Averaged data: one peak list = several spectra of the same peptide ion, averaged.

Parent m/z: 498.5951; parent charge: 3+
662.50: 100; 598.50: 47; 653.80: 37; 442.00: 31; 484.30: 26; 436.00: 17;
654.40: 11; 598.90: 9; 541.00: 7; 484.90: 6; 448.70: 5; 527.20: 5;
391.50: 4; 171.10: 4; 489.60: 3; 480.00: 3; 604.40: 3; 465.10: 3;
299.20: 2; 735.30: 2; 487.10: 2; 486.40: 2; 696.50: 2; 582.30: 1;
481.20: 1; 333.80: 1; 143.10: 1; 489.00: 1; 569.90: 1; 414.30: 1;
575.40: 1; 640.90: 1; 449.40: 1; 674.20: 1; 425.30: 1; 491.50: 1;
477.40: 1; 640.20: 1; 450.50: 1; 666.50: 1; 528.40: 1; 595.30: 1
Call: GLQDIADDLQIHR (confidence 99%)
Mods: none; Monoisotopic mass: 1492.7634 Da
Fragment assignments: 391.50 -> y6++; 448.70 -> y7++; 484.30 -> y8++; 541.00 -> y9++; 598.50 -> y10++; 662.50 -> y11++; 442.00 -> y11+++; 171.10 -> b2; 299.20 -> b3; 527.20 -> b5; 436.00 -> y11-H2O+++

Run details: In terms of species, the sample is from Schizosaccharomyces pombe. Fragmented using CID. The fragment scans are low resolution (about ±0.5 m/z).